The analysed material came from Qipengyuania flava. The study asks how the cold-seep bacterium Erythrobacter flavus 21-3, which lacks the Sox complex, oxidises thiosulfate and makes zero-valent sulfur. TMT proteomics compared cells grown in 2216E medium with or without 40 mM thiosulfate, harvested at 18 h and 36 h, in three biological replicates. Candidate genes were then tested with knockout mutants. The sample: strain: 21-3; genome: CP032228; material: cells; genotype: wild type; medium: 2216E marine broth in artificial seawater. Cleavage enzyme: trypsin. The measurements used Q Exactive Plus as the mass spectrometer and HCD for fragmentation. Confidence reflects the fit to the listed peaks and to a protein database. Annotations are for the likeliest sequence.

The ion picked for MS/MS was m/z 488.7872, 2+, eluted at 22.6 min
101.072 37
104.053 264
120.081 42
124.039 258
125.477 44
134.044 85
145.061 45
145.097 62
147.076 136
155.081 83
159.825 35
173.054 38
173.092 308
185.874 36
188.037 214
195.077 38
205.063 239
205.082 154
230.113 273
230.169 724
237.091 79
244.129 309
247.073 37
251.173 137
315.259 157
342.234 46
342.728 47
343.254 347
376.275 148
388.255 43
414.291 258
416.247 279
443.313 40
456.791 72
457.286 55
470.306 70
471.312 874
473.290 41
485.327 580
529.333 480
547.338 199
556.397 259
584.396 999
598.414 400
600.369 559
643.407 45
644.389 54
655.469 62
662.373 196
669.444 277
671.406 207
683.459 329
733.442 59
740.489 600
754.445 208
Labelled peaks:
y2 +M(+15.99)A	237.09
b1 +(+229.16)-L	343.25
b2 +Q	471.31
b3 +L	584.40
b4 +V	683.46
b5 +G	740.49
y2-CH4SO	173.09
y3-CH4SO	230.11
a1	315.26
a2	443.31
a3	556.40
a4	655.47
precursor-CH4SO^2+	456.79
immonium Q	101.07
immonium M	104.05
tag ion	230.17
Leading candidate: (+229.16)-LQLVGM(+15.99)A
Match probability: 99%
Competing matches: -
Theoretical neutral mass: 975.5626 Da; Matched intensity: 46%; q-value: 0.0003; Measured neutral mass: 975.560 Da
Likely interfering peptide: (+229.16)-LAALAMDGNK(+229.16) [z=3] - y1 376.28, b2 414.29, b3 485.33, y3 547.34, b4 598.41, b5 669.44